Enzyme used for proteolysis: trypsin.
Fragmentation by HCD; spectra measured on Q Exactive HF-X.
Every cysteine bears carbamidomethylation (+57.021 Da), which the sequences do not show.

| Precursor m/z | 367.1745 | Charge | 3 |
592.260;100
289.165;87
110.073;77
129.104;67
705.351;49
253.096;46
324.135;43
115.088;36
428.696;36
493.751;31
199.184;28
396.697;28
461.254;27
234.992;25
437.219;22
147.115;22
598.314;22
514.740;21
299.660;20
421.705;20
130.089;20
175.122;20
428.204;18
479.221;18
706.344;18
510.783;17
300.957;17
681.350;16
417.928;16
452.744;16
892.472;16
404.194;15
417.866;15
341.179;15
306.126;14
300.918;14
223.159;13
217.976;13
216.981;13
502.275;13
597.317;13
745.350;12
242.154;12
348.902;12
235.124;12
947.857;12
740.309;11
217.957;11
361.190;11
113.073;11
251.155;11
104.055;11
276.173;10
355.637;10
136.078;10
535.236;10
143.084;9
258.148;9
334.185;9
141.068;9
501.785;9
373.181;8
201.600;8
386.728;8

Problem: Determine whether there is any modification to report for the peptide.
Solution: None.

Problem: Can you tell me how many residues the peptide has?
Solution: It contains 10 residues.

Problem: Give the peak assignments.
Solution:
- 104.055: immonium M
- 110.073: immonium H
- 115.088: a_2
- 143.084: b_2
- 175.122: y_1
- 289.165: y_2
- 324.135: internal ADH
- 404.194: y_3
- 421.705: y_7++
- 437.219: internal ADHI
- 479.221: y_8++
- 514.740: y_9++
- 535.236: y_4
- 592.260: y_5
- 705.351: y_6

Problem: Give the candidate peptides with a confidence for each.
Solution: AADHIGMDNR - confident
Probable second peptide in the scan: ILQM[Oxidation]HANTR, 3+, precursor 367.20. Ions: y_2 276.173, y_4 461.254, b_4 502.275, y_5 598.314, y_6 745.350